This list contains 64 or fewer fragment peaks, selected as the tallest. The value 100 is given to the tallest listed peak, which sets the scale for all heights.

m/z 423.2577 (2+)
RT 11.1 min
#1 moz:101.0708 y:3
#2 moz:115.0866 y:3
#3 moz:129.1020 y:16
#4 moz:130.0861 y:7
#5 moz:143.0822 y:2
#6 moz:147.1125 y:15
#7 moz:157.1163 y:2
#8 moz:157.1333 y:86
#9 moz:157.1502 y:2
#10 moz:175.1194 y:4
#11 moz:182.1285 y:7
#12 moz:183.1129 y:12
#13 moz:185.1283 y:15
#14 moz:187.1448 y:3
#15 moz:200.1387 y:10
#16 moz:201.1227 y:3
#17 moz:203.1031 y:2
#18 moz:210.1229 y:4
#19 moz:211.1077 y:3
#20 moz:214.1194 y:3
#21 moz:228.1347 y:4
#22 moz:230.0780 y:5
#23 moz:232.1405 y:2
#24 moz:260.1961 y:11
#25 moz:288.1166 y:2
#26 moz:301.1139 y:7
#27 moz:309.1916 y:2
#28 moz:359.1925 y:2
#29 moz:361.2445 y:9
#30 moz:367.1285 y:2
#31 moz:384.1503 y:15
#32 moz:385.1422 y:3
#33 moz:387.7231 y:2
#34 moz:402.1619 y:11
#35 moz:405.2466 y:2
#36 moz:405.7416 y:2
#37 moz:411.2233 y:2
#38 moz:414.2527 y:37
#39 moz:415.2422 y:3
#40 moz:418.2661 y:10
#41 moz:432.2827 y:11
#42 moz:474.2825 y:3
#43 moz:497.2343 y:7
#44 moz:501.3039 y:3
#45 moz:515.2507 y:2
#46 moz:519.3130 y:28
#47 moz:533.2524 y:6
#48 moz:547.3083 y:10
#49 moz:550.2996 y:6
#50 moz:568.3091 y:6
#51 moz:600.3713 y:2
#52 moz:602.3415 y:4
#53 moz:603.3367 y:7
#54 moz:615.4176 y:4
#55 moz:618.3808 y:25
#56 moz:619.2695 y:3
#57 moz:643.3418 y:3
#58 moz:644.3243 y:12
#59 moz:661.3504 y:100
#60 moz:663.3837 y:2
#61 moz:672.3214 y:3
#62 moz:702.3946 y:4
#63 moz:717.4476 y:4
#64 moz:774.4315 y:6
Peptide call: QVVTGTIK 99%
PTMs: none
Molecular formula: C37H68N10O12
Calculated monoisotopic mass: 844.5018 Da
Error: -1.1 ppm
Bonds covered: 7 of 7
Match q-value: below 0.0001
From protein: Cell divisionFtsK/SpoIIIE (Amuc_2076, B2UPB4)
Position in protein: 653-660
Taxon: Akkermansia muciniphila
Measured neutral mass: 844.501 Da
Explained peaks:
#1 moz:101.0708 y:3 id:a1
#2 moz:115.0866 y:3 id:?
#3 moz:129.1020 y:16 id:y1-H2O
#4 moz:130.0861 y:7 id:y1-NH3
#5 moz:143.0822 y:2 id:?
#6 moz:147.1125 y:15 id:y1
#7 moz:157.1163 y:2 id:?
#8 moz:157.1333 y:86 id:?
#9 moz:157.1502 y:2 id:?
#10 moz:175.1194 y:4 id:?
#11 moz:182.1285 y:7 id:?
#12 moz:183.1129 y:12 id:?
#13 moz:185.1283 y:15 id:?
#14 moz:187.1448 y:3 id:?
#15 moz:200.1387 y:10 id:a2
#16 moz:201.1227 y:3 id:y4-NH3 2+
#17 moz:203.1031 y:2 id:?
#18 moz:210.1229 y:4 id:b2-H2O
#19 moz:211.1077 y:3 id:b2-NH3
#20 moz:214.1194 y:3 id:?
#21 moz:228.1347 y:4 id:b2
#22 moz:230.0780 y:5 id:?
#23 moz:232.1405 y:2 id:?
#24 moz:260.1961 y:11 id:y2
#25 moz:288.1166 y:2 id:?
#26 moz:301.1139 y:7 id:?
#27 moz:309.1916 y:2 id:b3-H2O
#28 moz:359.1925 y:2 id:internal VTGT
#29 moz:361.2445 y:9 id:y3
#30 moz:367.1285 y:2 id:?
#31 moz:384.1503 y:15 id:?
#32 moz:385.1422 y:3 id:?
#33 moz:387.7231 y:2 id:?
#34 moz:402.1619 y:11 id:?
#35 moz:405.2466 y:2 id:?
#36 moz:405.7416 y:2 id:?
#37 moz:411.2233 y:2 id:b4-NH3
#38 moz:414.2527 y:37 id:precursor-H2O 2+
#39 moz:415.2422 y:3 id:?
#40 moz:418.2661 y:10 id:y4
#41 moz:432.2827 y:11 id:?
#42 moz:474.2825 y:3 id:?
#43 moz:497.2343 y:7 id:?
#44 moz:501.3039 y:3 id:y5-H2O
#45 moz:515.2507 y:2 id:?
#46 moz:519.3130 y:28 id:y5
#47 moz:533.2524 y:6 id:?
#48 moz:547.3083 y:10 id:?
#49 moz:550.2996 y:6 id:?
#50 moz:568.3091 y:6 id:b6-H2O
#51 moz:600.3713 y:2 id:y6-H2O
#52 moz:602.3415 y:4 id:?
#53 moz:603.3367 y:7 id:?
#54 moz:615.4176 y:4 id:?
#55 moz:618.3808 y:25 id:y6
#56 moz:619.2695 y:3 id:?
#57 moz:643.3418 y:3 id:?
#58 moz:644.3243 y:12 id:?
#59 moz:661.3504 y:100 id:?
#60 moz:663.3837 y:2 id:?
#61 moz:672.3214 y:3 id:?
#62 moz:702.3946 y:4 id:?
#63 moz:717.4476 y:4 id:y7
#64 moz:774.4315 y:6 id:?

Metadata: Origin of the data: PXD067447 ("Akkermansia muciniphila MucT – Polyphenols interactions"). Sampled organism(s): Akkermansia muciniphila ATCC BAA-835. Recorded for this sample: strain: MucT (ATCC BAA-835); material: cells; medium: basal medium; treatment: vehicle control; time: 21 h. Digestion was done with trypsin. Fragmentation by HCD; spectra measured on Orbitrap Exploris 480.